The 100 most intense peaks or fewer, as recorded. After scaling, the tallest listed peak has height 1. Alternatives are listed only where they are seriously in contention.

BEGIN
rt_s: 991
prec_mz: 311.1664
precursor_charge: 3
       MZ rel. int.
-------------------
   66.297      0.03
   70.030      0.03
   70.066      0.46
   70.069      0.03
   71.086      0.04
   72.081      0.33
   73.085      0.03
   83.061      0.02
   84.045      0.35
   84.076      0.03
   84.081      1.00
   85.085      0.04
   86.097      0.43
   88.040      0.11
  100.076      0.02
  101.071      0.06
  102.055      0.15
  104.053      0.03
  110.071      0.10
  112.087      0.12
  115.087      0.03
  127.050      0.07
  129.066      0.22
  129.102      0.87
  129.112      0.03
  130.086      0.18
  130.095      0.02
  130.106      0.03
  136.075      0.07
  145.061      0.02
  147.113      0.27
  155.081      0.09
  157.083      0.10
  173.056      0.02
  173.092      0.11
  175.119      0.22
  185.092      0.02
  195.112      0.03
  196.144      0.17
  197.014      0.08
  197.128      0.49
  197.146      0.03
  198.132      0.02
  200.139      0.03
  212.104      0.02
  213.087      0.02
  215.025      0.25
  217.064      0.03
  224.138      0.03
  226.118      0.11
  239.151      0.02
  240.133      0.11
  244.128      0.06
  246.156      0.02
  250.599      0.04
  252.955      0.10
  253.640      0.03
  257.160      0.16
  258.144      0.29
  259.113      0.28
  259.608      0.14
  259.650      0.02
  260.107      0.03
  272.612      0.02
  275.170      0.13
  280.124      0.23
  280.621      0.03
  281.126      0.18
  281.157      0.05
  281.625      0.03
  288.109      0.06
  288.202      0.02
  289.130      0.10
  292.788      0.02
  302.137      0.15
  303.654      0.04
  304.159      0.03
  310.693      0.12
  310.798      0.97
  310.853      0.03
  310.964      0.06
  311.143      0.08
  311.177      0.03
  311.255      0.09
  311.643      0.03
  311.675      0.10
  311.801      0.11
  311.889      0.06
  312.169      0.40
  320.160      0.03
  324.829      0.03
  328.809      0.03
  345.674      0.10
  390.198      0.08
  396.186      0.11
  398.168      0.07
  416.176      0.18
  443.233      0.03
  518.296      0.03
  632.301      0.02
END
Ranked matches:
1. QIGDKDQK (high, 99%)
Mods: none
Molecular formula: C38H66N12O15
Precursor mass error: +0.3 ppm
Precursor neutral mass: 930.477 Da
Peak annotations: 147.113 y1; 275.170 y2; 390.198 y3; 518.296 y4; 259.650 y4^2+; 345.674 y6^2+; 129.102 y1-H2O; 130.086 y1-NH3; 257.160 y2-H2O; 258.144 y2-NH3; 224.138 b2-H2O; 281.157 b3-H2O; 396.186 b4-H2O; 320.160 b6-H2O^2+; 101.071 a1; 84.045 immonium Q-NH3; 84.081 immonium K-NH3; 86.097 immonium L/I; 88.040 immonium D; 85.085 immonium K-NH3 13C

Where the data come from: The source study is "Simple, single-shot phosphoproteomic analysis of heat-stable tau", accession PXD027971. Species listed for the study: Macaca mulatta and Rattus norvegicus. The sample: material: dorsolateral prefrontal cortex; time: 25.3 years of age; age group: aged; extract: heat-stable fraction, total lysate (unenriched). The protein sample was treated with trypsin for digestion. Run on Q Exactive.